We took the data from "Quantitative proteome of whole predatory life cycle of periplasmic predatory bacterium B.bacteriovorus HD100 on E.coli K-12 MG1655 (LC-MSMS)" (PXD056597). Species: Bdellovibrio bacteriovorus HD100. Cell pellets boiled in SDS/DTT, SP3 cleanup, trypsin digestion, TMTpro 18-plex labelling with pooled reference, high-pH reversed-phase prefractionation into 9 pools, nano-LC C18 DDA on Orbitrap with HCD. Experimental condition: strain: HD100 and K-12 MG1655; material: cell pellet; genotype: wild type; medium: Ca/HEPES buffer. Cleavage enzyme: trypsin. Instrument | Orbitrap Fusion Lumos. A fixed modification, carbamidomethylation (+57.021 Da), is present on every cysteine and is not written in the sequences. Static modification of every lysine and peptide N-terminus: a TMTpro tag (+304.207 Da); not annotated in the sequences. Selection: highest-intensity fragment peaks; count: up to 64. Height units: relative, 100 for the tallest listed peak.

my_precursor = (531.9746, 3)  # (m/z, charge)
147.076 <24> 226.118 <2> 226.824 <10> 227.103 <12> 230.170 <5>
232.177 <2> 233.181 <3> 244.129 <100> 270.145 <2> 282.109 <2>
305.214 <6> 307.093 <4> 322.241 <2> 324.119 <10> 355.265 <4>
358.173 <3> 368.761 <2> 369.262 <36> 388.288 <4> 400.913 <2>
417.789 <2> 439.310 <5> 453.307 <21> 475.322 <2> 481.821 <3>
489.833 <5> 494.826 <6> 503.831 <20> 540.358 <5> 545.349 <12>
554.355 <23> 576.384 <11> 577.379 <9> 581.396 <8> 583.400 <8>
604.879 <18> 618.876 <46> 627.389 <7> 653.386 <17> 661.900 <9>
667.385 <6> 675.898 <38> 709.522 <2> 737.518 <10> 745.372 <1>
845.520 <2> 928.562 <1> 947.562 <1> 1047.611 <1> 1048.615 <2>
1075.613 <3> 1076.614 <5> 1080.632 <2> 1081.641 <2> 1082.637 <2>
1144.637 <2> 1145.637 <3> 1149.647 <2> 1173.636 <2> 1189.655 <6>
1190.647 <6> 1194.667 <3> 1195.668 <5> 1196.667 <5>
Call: KPATTENPQ (confident, 99%)
Modified residues: only the fixed ones; Mass error: +0.0 ppm; Share of listed intensity explained: 63%; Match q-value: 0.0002; Organism: Bdellovibrio bacteriovorus; Measured neutral mass: 1592.902 Da; Residues the ladder does not order: none
Ion assignments: y1 at 147.08, y2 at 244.13, y3 at 358.17, b1 at 737.52, b1^2 at 369.26, b2^2 at 417.79, b3^2 at 453.31, b4^2 at 503.83, b5^2 at 554.36, b6^2 at 618.88, b7^2 at 675.90, y2-H2O at 226.12, y2-NH3 at 227.10, b4-H2O^2 at 494.83, b5-H2O^2 at 545.35, b7-NH3^2 at 667.39, a1 at 709.52, int PAT at 270.15, tag ion at 305.21